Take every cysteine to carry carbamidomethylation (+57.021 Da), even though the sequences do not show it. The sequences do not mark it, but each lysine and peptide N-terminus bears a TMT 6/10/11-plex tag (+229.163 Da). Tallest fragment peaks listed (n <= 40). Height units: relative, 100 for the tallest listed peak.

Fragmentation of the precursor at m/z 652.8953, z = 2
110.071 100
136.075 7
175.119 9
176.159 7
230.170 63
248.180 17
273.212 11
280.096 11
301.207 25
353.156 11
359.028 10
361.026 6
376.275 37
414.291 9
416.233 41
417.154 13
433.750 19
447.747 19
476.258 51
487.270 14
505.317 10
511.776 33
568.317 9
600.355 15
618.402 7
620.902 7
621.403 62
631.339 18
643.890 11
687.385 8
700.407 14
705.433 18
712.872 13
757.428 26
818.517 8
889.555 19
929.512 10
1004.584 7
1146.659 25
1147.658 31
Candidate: AN[Deamidated]ALSLEK (near certain)
Mods: deamidation on N2
Chemical formula: C52[13C]8H103N11[15N]2O18
Calculated mass: 1303.7753 Da
Precursor mass error: +0.6 ppm
Intensity explained: 36%
Order not fixed by the main ion series: none
Peak annotations: intact tag = 230.17 | b2+ = 416.23 | y1+ = 376.28 | b1+ = 301.21 | y6+ = 889.56 | y4+ = 705.43 | b4+ = 600.36 | b3+ = 487.27 | precursor-H2O++ = 643.89 | a1+ = 273.21 | y2+ = 505.32 | b7+ = 929.51 | b5+ = 687.39 | y5+ = 818.52 | y7+ = 1004.58 | y3+ = 618.40

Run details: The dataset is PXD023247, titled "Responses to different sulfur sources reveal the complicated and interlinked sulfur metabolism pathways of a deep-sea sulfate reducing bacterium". The specimen is from Oceanidesulfovibrio marinus. Sample conditions: run type: fraction series; strain: CS1; material: cells. Protein digestion was performed with trypsin. Fragmentation by HCD; spectra measured on Q Exactive Plus.